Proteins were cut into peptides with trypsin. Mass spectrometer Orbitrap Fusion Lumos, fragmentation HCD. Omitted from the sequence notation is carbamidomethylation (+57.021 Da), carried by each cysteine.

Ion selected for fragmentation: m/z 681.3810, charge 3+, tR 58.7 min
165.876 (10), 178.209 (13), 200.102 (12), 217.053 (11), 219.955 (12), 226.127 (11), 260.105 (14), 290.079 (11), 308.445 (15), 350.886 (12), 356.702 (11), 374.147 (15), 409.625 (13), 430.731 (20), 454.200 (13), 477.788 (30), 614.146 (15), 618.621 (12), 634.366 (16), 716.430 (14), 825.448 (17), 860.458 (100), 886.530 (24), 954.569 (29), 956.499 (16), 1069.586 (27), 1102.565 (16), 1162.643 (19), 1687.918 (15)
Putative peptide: LAKGETLDQLLPEAFAVAR
Confidence: 60%
What each peak is:
634.366: y6
860.458: y8
430.731: y8++
956.499: b9
1069.586: b10